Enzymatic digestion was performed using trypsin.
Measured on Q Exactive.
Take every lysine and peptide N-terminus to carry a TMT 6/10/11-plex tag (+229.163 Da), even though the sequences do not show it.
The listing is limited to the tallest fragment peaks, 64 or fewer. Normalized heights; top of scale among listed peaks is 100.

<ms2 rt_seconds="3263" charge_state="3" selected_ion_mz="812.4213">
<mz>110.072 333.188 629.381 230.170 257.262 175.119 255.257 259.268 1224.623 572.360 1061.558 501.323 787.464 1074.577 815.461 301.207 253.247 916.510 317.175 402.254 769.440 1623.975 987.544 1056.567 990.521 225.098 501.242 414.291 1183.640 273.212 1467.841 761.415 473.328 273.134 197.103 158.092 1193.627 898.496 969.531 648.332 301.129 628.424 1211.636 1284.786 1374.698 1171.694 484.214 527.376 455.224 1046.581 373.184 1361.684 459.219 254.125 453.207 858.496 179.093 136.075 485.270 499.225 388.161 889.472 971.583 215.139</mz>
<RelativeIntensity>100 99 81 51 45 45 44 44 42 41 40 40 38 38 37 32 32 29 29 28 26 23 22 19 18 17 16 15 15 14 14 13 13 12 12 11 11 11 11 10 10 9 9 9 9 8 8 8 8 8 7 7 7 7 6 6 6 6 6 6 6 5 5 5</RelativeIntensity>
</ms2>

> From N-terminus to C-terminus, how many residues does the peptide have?
It contains 21 residues.

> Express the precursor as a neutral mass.
M = (m/z − 1.00728) × 3 = 2434.242 Da.

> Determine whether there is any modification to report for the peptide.
Negative.

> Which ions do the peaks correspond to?
175.119 → y1 +R
333.188 → y3 +GT
648.332 → y6 +TVD
761.415 → y7 +L
889.472 → y8 +Q
990.521 → y9 +T
1061.558 → y10 +A
1224.623 → y11 +Y
1361.684 → y12 +H
301.207 → b1 +A
402.254 → b2 +T
501.323 → b3 +V
572.360 → b4 +A
629.381 → b5 +G
815.461 → b6 +W
916.510 → b7 +T
987.544 → b8 +A
1074.577 → b9 +S
1211.636 → b10 +H
1374.698 → b11 +Y
158.092 → y1-NH3
898.496 → b7-H2O
969.531 → b8-H2O
1056.567 → b9-H2O
1193.627 → b10-H2O
273.212 → a1
473.328 → a3
787.464 → a6
1046.581 → a9
1183.640 → a10
197.103 → int SH-CO
215.139 → int LT
225.098 → int SH
273.134 → int HY-CO
301.129 → int HY
388.161 → int SHY
110.072 → H immonium
136.075 → Y immonium
230.170 → intact tag

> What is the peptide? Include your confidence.
- ATVAGWTASHYATQLTVDGTR - 0.99

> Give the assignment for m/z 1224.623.
The ion y11 accounts for m/z 1224.623: the last 11 residues (YATQLTVDGTR), charge 1+.

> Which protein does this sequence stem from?
Seed biotin-containing protein SBP65 (SBP65, Q41060, Pisum sativum), residues 327 to 347 (other genes whose proteins hold it: 1).

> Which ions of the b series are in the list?
b1, b2, b3, b4, b5, b6, b7, b8, b9, b10 and b11.